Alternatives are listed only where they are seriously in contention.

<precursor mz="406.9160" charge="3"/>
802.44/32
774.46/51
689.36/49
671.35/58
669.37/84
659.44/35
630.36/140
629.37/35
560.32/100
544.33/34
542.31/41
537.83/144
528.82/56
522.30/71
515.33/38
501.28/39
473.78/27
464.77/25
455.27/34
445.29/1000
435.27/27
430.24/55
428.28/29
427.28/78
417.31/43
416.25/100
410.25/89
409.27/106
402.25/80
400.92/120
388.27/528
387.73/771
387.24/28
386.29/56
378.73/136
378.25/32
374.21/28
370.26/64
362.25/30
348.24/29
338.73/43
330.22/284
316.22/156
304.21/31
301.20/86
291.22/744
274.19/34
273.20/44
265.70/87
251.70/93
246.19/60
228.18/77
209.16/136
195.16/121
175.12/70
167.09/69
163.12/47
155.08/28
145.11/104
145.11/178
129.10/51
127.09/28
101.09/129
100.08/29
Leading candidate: (itraq4)-K(itraq4)LEDGPK(itraq4) (confidence 0.99)
Modified residues: an iTRAQ 4-plex tag on the N-terminus, an iTRAQ 4-plex tag on K1 and an iTRAQ 4-plex tag on K7
Monoisotopic mass: 1217.7345 Da
Share of listed intensity explained: 66%
Bond coverage: 6 of 6
Order not shown by the fragments: none
Matched peaks: 127.09 internal GP-CO; 145.11 tag ion; 155.08 internal GP; 209.16 b1²⁺; 265.70 b2²⁺; 273.20 y1-H2O; 274.19 y1-NH3; 291.22 y1; 330.22 b3²⁺; 370.26 y2-H2O; 378.73 b4-H2O²⁺; 387.73 b4²⁺; 388.27 y2; 400.92 p-H2O³⁺; 416.25 b5²⁺; 417.31 b1; 427.28 y3-H2O; 445.29 y3; 464.77 b6²⁺; 542.31 y4-H2O; 560.32 y4; 659.44 b3; 671.35 y5-H2O; 689.36 y5; 774.46 b4; 802.44 y6

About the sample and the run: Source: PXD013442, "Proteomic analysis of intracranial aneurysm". The sample under study is from Homo sapiens. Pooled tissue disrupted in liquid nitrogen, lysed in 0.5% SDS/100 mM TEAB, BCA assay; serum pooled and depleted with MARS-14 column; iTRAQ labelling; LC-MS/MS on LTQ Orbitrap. Sample conditions: material: brain vessel tissue; groups in itraq mix: control and three intracranial aneurysm subgroups (pooled). Digestion of the proteins employed trypsin. The peptide ions were fragmented by HCD; the mass spectrometer was LTQ Orbitrap.